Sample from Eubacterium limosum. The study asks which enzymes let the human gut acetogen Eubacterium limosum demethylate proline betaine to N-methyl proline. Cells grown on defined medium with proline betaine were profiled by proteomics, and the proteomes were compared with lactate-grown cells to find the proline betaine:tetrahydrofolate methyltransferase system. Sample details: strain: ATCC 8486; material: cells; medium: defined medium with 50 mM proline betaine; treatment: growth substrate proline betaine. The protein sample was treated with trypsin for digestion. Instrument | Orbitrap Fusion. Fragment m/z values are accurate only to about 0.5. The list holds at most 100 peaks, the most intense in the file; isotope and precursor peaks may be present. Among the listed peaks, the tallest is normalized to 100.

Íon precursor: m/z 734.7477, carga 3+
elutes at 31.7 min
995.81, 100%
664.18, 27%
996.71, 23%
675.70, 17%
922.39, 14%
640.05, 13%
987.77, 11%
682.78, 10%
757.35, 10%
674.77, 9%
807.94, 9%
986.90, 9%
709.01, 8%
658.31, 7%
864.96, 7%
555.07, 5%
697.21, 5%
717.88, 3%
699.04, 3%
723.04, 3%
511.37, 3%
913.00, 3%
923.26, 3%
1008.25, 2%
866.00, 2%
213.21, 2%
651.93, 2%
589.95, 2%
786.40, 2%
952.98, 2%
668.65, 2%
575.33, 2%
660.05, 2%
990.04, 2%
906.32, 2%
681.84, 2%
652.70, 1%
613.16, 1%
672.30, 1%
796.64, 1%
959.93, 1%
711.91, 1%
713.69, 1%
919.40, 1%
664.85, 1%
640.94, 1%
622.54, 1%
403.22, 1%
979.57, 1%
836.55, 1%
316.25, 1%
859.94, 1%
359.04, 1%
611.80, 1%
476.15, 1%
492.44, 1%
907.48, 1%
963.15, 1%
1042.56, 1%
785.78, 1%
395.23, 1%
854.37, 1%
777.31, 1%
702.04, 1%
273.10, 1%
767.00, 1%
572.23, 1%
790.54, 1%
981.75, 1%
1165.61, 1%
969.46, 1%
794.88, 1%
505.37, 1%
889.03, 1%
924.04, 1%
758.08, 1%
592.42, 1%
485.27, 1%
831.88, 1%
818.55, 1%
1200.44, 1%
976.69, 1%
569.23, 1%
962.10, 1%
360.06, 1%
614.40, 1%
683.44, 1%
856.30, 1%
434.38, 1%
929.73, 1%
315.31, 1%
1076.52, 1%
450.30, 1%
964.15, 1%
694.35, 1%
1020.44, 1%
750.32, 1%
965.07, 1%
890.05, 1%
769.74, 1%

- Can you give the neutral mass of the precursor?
  The value is 2201.221 Da, the product of (m/z − 1.00728) and 3.

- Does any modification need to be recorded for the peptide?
  None to report.

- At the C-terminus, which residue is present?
  Residue: arginine (R).

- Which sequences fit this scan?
  IVFDNTYAGLSGPAVKPIALR - high, 99%

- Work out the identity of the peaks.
  m/z 213.21: b2+
m/z 511.37: y10++
m/z 555.07: y11++
m/z 640.05: y13++
m/z 664.18: y19+++
m/z 675.70: y14++
m/z 757.35: y15++
m/z 807.94: y16++
m/z 864.96: y17++
m/z 913.00: y18-H2O++
m/z 922.39: y18++ or b18++
m/z 986.90: y19-H2O++ or y19-NH3++
m/z 995.81: y19++

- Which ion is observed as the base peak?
  m/z: 995.81 | Ion: y19++ | Description: the last 19 residues (FDNTYAGLSGPAVKPIALR), charge 2+

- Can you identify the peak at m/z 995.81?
  That peak, m/z 995.81, is y19++: the last 19 residues (FDNTYAGLSGPAVKPIALR), charge 2+.

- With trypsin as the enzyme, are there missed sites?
  Missed sites: 0.

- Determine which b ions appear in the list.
  b2.